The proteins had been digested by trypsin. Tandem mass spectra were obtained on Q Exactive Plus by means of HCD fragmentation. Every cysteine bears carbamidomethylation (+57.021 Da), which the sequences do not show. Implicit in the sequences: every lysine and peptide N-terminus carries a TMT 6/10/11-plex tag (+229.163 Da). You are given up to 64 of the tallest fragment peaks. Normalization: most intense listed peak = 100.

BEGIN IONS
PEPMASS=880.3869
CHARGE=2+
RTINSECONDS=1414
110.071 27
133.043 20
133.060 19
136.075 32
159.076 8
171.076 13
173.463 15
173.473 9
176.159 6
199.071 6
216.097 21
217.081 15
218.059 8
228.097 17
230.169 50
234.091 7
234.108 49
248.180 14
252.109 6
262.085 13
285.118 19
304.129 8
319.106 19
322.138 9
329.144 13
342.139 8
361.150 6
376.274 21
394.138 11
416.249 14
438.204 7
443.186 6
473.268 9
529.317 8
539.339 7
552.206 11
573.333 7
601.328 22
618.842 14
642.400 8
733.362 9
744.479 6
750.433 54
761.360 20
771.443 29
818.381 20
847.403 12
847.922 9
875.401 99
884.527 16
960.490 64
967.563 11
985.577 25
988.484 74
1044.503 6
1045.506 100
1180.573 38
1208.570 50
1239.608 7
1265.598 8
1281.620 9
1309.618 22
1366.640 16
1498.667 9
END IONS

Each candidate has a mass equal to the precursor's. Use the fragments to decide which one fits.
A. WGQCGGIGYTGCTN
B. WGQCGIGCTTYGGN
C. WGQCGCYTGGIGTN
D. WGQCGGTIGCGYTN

Answer A: WGQCGGIGYTGCTN. How many b and y ions match? 15 for A, 7 for B, 7 for C and 8 for D.

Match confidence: almost certain, 99%
Matched peaks:
  133.043 imm(C(cam))
  133.060 y_1
  136.075 imm(Y)
  159.076 int TG
  216.097 y_2-18
  217.081 y_2-17
  218.059 int CG
  230.169 tag ion
  234.091 int CT-28
  234.108 y_2
  262.085 int CT
  304.129 int GYT-18
  319.106 int TGC
  322.138 int GYT
  394.138 y_3
  416.249 b_1
  473.268 b_2
  552.206 y_5
  573.333 a_3
  601.328 b_3
  733.362 a_4
  761.360 b_4
  818.381 b_5
  847.403 a_6
  875.401 b_6
  960.490 a_7
  988.484 b_7
  1045.506 b_8
  1180.573 a_9
  1208.570 b_9
  1281.620 a_10
  1309.618 b_10
  1366.640 b_11